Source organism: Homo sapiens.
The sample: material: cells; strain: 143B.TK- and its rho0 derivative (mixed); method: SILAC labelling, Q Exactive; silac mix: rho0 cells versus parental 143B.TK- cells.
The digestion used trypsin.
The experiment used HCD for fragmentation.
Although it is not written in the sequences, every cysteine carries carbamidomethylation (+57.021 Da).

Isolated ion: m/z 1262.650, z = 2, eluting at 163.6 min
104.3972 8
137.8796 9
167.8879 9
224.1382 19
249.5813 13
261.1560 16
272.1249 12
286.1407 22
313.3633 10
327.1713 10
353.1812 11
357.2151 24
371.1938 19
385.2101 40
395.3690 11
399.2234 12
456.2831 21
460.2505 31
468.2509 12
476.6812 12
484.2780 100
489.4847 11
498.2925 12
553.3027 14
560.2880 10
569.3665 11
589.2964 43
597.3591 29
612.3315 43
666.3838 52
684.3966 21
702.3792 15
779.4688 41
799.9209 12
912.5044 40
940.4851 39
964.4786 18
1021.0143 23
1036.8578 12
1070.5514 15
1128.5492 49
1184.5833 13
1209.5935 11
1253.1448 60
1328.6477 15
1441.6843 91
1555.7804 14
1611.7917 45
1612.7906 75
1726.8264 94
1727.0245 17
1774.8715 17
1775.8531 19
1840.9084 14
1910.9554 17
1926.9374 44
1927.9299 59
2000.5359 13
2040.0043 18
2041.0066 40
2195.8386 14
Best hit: IGDVVLSIDGINAQGMTHLEAQNK selected as M+1 85%
Formula: C107H179N31O37S
Monoisotopic mass: 2522.2799 Da
Intensity explained: 72%
Taxon: Homo sapiens
Precursor neutral mass: 2523.285 Da (M+1 peak)
Residues the ladder does not order: I1-D3, G10-I11, N12-Q14, G15-M16, T17-H18, A21-Q22, N23-K24
Fragment annotation:
y2	261.16
internal-GDV	272.12
b3	286.14
a4	357.22
internal-GDVV	371.19
b4	385.21
internal-IDGI	399.22
a5	456.28
y4	460.25
b5	484.28
a6	569.37
y5	589.30
b6	597.36
b7-H2O	666.38
b7	684.40
y6	702.38
b8-H2O	779.47
b9	912.50
y8	940.49
y10	1128.55
precursor-H2O(2+)	1253.14
y13	1441.68
y15	1611.79
y15 isotope	1612.79
y16	1726.83
y18	1926.94
y18 isotope	1927.93
y19	2040.00
y19 isotope	2041.01